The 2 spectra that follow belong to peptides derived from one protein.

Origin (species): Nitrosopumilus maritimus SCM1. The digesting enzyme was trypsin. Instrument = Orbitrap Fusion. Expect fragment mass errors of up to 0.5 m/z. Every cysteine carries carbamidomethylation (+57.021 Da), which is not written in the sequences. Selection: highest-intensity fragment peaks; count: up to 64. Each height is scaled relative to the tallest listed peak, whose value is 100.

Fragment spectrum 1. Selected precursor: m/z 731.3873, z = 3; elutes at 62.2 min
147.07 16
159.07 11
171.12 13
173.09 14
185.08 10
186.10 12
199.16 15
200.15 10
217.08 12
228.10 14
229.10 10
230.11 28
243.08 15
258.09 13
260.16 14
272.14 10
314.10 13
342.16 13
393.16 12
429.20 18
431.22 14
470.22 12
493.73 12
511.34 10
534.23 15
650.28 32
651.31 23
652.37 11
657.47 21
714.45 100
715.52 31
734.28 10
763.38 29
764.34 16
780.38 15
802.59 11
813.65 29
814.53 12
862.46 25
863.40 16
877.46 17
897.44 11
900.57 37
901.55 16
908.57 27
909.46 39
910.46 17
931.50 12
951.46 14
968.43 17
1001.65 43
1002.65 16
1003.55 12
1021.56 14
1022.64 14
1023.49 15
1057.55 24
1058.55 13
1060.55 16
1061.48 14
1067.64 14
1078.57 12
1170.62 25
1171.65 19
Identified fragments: 147.07 (y1 +K), 260.16 (y2 +L), 657.47 (y6), 714.45 (y7 +G), 813.65 (y8 +V), 900.57 (y9 +S), 1001.65 (y10 +T), 230.11 (b2 +ND), 393.16 (b3 +Y), 650.28 (b5 +QE), 763.38 (b6 +I), 862.46 (b7 +V), 1078.57 (b9 +SE), 1023.49 (b19++), 931.50 (b8-H2O), 764.34 (b6 isotope), 814.53 (y8 isotope), 863.40 (b7 isotope), 901.55 (y9 isotope), 1002.65 (y10 isotope)
First choice: NDYQEIVSEITSVGGNLLLK
Reliability: high
Could also be: none close

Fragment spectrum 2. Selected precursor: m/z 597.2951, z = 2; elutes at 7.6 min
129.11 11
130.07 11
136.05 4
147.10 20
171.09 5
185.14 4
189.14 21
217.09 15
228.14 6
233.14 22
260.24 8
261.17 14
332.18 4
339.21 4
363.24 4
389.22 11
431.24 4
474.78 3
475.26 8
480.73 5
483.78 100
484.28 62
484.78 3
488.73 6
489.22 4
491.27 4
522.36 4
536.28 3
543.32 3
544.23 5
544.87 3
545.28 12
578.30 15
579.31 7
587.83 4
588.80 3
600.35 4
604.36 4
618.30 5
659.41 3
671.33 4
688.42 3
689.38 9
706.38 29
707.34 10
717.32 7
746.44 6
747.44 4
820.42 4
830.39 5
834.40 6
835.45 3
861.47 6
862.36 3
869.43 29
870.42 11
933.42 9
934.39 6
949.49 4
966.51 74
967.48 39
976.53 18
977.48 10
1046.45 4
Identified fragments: 147.10 (y1 +K), 363.24 (y3 +SE), 491.27 (y4 +Q), 578.30 (y5 +S), 706.38 (y6 +Q), 869.43 (y7 +Y), 966.51 (y8 +P), 483.78 (y8++), 228.14 (b3 +GGI), 129.11 (y1-H2O), 688.42 (y6-H2O), 689.38 (y6-NH3), 949.49 (y8-NH3), 136.05 (Y immonium), 579.31 (y5 isotope), 707.34 (y6 isotope), 870.42 (y7 isotope), 967.48 (y8 isotope)
First choice: GGIPYQSQSEK
Reliability: high
Could also be: none close

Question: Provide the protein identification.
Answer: Thiamine biosynthesis ATP pyrophosphatase-like protein (Nmar_0048, A9A539).

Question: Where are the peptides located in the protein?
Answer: NDYQEIVSEITSVGGNLLLK (97-116), GGIPYQSQSEK (185-195).

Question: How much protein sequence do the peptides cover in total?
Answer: Covered residues: 31/387 (8%).